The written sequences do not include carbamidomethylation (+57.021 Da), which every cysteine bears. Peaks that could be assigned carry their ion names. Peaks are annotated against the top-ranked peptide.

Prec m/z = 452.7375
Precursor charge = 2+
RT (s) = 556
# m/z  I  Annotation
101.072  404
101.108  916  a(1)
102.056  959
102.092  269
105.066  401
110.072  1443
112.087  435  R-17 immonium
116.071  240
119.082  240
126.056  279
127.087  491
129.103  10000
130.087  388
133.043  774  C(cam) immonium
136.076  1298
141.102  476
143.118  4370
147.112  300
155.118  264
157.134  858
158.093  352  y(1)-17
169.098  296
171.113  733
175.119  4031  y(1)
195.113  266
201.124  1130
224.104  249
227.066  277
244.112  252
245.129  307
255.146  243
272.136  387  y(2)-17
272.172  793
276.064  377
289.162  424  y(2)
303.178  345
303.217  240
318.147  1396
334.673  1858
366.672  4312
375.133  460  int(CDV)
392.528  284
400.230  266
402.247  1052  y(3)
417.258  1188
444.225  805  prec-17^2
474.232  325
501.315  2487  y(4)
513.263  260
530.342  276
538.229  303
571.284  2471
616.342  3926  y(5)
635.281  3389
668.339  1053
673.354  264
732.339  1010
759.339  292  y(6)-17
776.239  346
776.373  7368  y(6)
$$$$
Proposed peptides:
#1 KCDVLNR | near certain, 99%
PTMs: only the fixed ones | Calculated mass: 903.4596 Da | Share of listed intensity explained: 33% | Bond coverage: 6 of 6 | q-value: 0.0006 | Protein match: Isoamyl acetate-hydrolyzing esterase 1 homolog (IAH1, Q2TAA2) | Organism: Homo sapiens

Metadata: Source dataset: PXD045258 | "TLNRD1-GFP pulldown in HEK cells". The sample derives from Homo sapiens. The sample: strain: HEK293T; material: cell lysate; genotype: transient expression of GFP-TLNRD1; treatment: GFP-TLNRD1 bait; medium: DMEM with 10% fetal bovine serum; extract: GFP-Trap pulldown. Protein cleavage by trypsin. Instrument: Orbitrap Fusion Lumos (fragmentation by HCD).